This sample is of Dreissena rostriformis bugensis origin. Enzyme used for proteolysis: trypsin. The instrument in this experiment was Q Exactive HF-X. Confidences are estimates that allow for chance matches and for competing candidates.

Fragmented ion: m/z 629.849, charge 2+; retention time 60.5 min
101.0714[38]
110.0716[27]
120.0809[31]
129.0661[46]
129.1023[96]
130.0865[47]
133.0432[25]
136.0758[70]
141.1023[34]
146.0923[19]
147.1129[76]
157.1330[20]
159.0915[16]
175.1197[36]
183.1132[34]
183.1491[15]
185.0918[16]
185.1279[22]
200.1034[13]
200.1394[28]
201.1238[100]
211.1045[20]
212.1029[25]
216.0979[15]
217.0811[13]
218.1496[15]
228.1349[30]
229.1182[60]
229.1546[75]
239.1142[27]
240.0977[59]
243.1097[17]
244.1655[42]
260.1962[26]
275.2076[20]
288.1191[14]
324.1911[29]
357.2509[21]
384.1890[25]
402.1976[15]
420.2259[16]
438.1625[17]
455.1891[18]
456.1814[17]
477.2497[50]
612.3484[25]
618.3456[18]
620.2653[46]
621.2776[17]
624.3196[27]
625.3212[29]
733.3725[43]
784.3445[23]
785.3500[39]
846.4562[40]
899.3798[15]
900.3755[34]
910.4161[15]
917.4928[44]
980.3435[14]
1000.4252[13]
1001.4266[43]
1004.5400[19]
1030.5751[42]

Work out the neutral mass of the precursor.
Multiplying (m/z − 1.00728) by 2 gives a neutral mass of 1257.683 Da.

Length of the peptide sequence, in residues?
Residue count: 11.

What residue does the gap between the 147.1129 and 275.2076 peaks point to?
Taking the difference yields 128.0947, in agreement with lysine (K), residue mass 128.0950.

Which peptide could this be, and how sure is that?
1. EVLAIDDEVKK [99%]

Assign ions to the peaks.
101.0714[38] [?]
110.0716[27] [?]
120.0809[31] [?]
129.0661[46] [?]
129.1023[96] [y1-H2O]
130.0865[47] [y1-NH3]
133.0432[25] [?]
136.0758[70] [?]
141.1023[34] [?]
146.0923[19] [?]
147.1129[76] [y1]
157.1330[20] [?]
159.0915[16] [?]
175.1197[36] [?]
183.1132[34] [?]
183.1491[15] [?]
185.0918[16] [?]
185.1279[22] [?]
200.1034[13] [?]
200.1394[28] [?]
201.1238[100] [a2]
211.1045[20] [b2-H2O]
212.1029[25] [?]
216.0979[15] [?]
217.0811[13] [?]
218.1496[15] [?]
228.1349[30] [?]
229.1182[60] [b2]
229.1546[75] [?]
239.1142[27] [?]
240.0977[59] [?]
243.1097[17] [?]
244.1655[42] [?]
260.1962[26] [?]
275.2076[20] [y2]
288.1191[14] [?]
324.1911[29] [b3-H2O]
357.2509[21] [y3-NH3]
384.1890[25] [?]
402.1976[15] [?]
420.2259[16] [?]
438.1625[17] [?]
455.1891[18] [?]
456.1814[17] [?]
477.2497[50] [?]
612.3484[25] [?]
618.3456[18] [y5]
620.2653[46] [?]
621.2776[17] [?]
624.3196[27] [?]
625.3212[29] [?]
733.3725[43] [y6]
784.3445[23] [?]
785.3500[39] [?]
846.4562[40] [y7]
899.3798[15] [?]
900.3755[34] [?]
910.4161[15] [?]
917.4928[44] [y8]
980.3435[14] [?]
1000.4252[13] [?]
1001.4266[43] [?]
1004.5400[19] [?]
1030.5751[42] [y9]

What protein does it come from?
glutamine--fructose-6-phosphate transaminase (isomerizing) (DPMN_029945, A0A9D4RHL1, Dreissena polymorpha), residues 502 to 512.

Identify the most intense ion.
The peak at m/z 201.1238 belongs to a2, i.e. the first 2 residues (EV), charge 1+, minus CO.

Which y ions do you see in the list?
y1, y2, y5, y6, y7, y8 and y9.